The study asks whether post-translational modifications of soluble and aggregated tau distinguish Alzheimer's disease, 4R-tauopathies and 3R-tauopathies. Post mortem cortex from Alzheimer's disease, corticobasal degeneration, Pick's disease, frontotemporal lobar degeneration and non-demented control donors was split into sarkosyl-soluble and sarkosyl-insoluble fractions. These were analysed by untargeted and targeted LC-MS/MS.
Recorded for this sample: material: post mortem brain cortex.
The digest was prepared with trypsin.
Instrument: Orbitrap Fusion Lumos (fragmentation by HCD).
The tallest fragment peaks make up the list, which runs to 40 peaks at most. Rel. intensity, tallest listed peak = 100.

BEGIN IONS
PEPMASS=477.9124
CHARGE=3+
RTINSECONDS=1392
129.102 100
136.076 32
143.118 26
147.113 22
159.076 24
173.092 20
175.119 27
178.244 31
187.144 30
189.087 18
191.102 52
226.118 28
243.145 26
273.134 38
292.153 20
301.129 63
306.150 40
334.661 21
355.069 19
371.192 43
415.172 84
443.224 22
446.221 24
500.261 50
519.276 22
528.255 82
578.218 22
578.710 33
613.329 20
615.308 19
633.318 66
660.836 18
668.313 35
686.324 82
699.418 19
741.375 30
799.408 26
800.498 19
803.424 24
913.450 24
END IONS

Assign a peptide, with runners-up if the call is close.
{"HYGGLTGLNKAETA": "99%"}

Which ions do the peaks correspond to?
191.102 -> y_2, 519.276 -> y_5, 633.318 -> y_6, 803.424 -> y_8, 301.129 -> b_2, 415.172 -> b_4, 528.255 -> b_5, 686.324 -> b_7, 799.408 -> b_8, 913.450 -> b_9, 173.092 -> y_2-H2O, 615.308 -> y_6-H2O, 306.150 -> b_6-H2O^2, 668.313 -> b_7-H2O, 334.661 -> b_7-H2O^2, 273.134 -> a_2, 500.261 -> a_5, 159.076 -> int TG, 243.145 -> int NK, 443.224 -> int NKAE, 136.076 -> Y immonium

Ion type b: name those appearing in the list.
b2, b4, b5, b7, b8 and b9.

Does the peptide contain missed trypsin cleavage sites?
Total missed: 1 (after K10).

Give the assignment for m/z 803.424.
The signal at m/z 803.424 is annotated y_8: the last 8 residues (GLNKAETA), charge 1+.